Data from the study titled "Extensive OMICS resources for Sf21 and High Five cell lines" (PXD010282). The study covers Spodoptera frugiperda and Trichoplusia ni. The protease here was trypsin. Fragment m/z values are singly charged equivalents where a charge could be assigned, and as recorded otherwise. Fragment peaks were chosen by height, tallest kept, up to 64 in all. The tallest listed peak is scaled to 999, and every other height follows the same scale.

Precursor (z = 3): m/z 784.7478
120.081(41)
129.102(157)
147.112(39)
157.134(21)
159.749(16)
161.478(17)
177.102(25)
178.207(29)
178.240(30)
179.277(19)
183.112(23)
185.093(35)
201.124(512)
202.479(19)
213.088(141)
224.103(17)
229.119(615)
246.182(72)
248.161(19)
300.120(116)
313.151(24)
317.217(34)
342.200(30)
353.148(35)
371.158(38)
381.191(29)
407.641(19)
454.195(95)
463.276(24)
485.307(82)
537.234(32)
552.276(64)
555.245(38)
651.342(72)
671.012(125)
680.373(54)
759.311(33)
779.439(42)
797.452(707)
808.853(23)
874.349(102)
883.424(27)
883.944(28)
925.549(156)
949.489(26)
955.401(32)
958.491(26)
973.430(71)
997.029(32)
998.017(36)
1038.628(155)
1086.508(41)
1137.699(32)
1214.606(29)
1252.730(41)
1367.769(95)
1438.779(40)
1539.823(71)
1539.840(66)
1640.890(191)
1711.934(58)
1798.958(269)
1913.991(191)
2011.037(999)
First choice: DLLPDSATTADDVLKPTNPAAVK, probability 0.99
Elemental formula: C102H170N26O37
Theoretical neutral mass: 2351.2220 Da
Matched intensity: 79%
Taxon: Trichoplusia ni
Observed mass: 2351.222 Da
Peak identities: 2011.037: y20; 797.452: y8; 229.119: b2; 201.124: a2; 1798.958: y18; 1913.991: y19; 1640.890: y16; 129.102: y1-H2O; 925.549: y9; 1038.628: y10; 213.088: internal PD; 300.120: internal PDS; 1367.769: y13; 485.307: y5; 246.182: y2; 1539.840: y15; 552.276: internal PTNPAA; 1711.934: y17; 779.439: y8-H2O; 1252.730: y12; 1438.779: y14; 147.112: y1; 371.158: internal PDSA; 185.093: internal PD-CO; 317.217: y3; 1137.699: y11; 997.029: y20-H2O^2; 342.200: b3; 463.276: y9^2; 313.151: internal PTN